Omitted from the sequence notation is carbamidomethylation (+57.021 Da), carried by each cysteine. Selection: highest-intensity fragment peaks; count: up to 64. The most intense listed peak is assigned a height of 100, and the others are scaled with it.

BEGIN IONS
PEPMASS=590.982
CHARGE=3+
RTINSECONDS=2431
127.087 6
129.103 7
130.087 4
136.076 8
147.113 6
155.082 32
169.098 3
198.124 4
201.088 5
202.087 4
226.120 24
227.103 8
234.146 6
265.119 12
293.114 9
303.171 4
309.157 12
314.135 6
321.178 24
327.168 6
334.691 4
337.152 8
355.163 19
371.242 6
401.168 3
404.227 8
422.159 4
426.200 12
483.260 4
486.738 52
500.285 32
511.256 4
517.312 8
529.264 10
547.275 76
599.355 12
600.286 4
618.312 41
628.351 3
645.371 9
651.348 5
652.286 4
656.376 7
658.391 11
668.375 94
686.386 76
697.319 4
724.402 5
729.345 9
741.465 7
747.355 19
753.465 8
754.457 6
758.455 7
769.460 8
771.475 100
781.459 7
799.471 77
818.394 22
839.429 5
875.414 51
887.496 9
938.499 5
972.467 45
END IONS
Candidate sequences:
1. RTIEVSIPGAEAPESSK, confident
PTMs: none; Theoretical neutral mass: 1769.9159 Da; Share of listed intensity explained: 83%; Protein match: Spindle and centriole-associated protein 1 (SPICE1, Q8N0Z3); Protein positions: 779-795; Measured neutral mass: 1769.924 Da
Assigned peaks:
m/z 147.11: y1
m/z 234.15: y2
m/z 321.18: y3
m/z 547.28: y5
m/z 618.31: y6
m/z 747.36: y7
m/z 818.39: y8
m/z 875.41: y9
m/z 972.47: y10
m/z 486.74: y10²⁺
m/z 371.24: b3
m/z 500.29: b4
m/z 599.36: b5
m/z 686.39: b6
m/z 799.47: b7
m/z 129.10: y1-H2O
m/z 130.09: y1-NH3
m/z 303.17: y3-H2O
m/z 529.26: y5-H2O
m/z 729.35: y7-H2O
m/z 483.26: b4-NH3
m/z 668.38: b6-H2O
m/z 334.69: b6-H2O²⁺
m/z 781.46: b7-H2O
m/z 658.39: a6
m/z 771.48: a7
m/z 127.09: PG-CO internal
m/z 155.08: PG internal
m/z 169.10: AP internal
m/z 201.09: AE internal
m/z 226.12: PGA internal
m/z 227.10: PE internal
m/z 314.14: PES internal
m/z 355.16: PGAE internal
m/z 401.17: PESS internal
m/z 426.20: PGAEA internal

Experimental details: Material from Homo sapiens was analysed. The peptides result from digestion with trypsin. Fragmentation method: HCD.